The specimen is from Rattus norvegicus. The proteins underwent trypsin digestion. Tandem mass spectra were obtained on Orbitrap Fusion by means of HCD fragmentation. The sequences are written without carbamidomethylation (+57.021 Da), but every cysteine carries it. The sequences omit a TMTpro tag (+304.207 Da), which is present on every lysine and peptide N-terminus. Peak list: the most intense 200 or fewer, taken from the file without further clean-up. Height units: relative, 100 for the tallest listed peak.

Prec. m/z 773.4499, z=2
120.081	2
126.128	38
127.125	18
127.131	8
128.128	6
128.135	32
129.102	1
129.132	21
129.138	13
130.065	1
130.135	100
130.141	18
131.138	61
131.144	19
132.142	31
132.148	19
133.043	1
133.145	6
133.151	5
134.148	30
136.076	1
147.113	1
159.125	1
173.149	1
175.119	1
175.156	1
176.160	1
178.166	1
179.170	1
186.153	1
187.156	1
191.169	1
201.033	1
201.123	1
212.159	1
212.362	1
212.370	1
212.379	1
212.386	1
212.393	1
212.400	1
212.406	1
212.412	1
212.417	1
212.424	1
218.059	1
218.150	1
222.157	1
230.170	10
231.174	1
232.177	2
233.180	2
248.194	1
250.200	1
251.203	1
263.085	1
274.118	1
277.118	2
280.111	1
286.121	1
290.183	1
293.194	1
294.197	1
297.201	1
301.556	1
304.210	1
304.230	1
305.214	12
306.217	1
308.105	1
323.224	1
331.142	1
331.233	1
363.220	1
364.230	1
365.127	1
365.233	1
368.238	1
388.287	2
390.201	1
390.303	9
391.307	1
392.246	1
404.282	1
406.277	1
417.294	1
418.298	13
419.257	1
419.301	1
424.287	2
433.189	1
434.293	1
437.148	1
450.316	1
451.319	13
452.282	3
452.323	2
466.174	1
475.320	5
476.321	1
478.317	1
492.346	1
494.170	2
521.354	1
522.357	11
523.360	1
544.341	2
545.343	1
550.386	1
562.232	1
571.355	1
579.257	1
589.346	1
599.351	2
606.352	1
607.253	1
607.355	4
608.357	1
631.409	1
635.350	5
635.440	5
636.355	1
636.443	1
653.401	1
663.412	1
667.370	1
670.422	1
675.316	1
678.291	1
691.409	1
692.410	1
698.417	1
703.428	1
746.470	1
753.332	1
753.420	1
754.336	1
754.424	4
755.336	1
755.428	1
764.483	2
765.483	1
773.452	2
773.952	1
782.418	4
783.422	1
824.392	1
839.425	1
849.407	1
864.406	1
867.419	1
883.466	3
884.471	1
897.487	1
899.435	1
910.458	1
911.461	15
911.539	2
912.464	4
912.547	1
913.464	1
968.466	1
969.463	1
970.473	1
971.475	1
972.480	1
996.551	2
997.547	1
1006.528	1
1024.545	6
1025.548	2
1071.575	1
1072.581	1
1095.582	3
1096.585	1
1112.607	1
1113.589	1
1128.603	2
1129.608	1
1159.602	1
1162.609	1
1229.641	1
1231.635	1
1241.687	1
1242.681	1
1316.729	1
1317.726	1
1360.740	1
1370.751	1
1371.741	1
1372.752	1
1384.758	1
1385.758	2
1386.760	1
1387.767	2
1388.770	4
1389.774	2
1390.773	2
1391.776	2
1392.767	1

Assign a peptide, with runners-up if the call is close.
1. LGCFEIAK (confidence 99%)

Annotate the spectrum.
y(1) (451.32), y(2) (522.36), y(3) (635.44), y(4) (764.48), y(6) (1071.58), y(7) (1128.60), b(1) (418.30), b(2) (475.32), b(3) (635.35), b(4) (782.42), b(5) (911.46), b(6) (1024.55), b(7) (1095.58), y(1)-17 (434.29), y(4)-18 (746.47), b(6)-18 (1006.53), a(1) (390.30), a(3) (607.36), a(4) (754.42), a(5) (883.47), a(6) (996.55), parent(2+) (773.45), internal-GC (218.06), internal-FE (277.12), internal-CF-28 (280.11), internal-CF (308.11), internal-GCF (365.13), internal-FEI (390.20), internal-CFE (437.15), internal-GCFE (494.17), imm. F (120.08), imm. C(cam) (133.04), whole tag (305.21), reporter ion (126.13), reporter ion (127.13), reporter ion (127.13), reporter ion (128.13), reporter ion (128.14), reporter ion (129.13), reporter ion (129.14), reporter ion (130.14), reporter ion (130.14), reporter ion (131.14), reporter ion (131.14), reporter ion (132.14), reporter ion (132.15), reporter ion (133.15), reporter ion (133.15), reporter ion (134.15), whole tag+i (306.22), a(1)+i (391.31), b(1)+i (419.30), y(1)+i (452.32), b(2)+i (476.32), y(2)+i (523.36), a(3)+i (608.36), b(3)+i (636.36), y(3)+i (636.44), a(4)+i (755.43), y(4)+i (765.48), parent(2+)+i (773.95), b(4)+i (783.42), a(5)+i (884.47), b(5)+i (912.46), b(5)+2i (913.46), a(6)+i (997.55), b(6)+i (1025.55), y(6)+i (1072.58), b(7)+i (1096.59), y(7)+i (1129.61)